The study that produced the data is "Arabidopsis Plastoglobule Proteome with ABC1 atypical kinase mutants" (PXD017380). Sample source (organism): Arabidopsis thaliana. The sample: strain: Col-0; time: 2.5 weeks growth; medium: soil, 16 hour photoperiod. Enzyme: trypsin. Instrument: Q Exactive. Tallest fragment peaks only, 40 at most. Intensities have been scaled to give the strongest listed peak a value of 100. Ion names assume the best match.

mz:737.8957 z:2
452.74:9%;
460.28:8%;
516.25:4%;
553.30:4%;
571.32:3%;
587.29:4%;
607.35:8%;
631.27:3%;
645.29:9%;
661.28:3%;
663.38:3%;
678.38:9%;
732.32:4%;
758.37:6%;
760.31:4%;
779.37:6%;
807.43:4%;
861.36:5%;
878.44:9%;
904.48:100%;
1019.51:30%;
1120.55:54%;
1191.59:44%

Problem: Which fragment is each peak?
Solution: y8 at 904.48 | y10 at 1120.55 | y11 at 1191.59 | y9 at 1019.51 | internal PEAFAE at 645.29 | y8++ at 452.74 | y5 at 607.35 | y4 at 460.28 | y11-H2O++ at 587.29 | y7 at 807.43 | b6-H2O at 553.30 | internal PEAFA at 516.25

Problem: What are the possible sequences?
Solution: LGLATDPEAFAELK - 99%

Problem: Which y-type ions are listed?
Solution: y4, y5, y7, y8, y9, y10 and y11.

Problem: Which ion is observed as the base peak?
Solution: Peak m/z 904.48 -> y8: the last 8 residues (PEAFAELK), charge 1+.

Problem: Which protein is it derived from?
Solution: Chlorophyll a-b binding protein 2, chloroplastic (LHCB1.1, P0CJ48), residues 199 to 212; number of other genes with the same peptide: 8.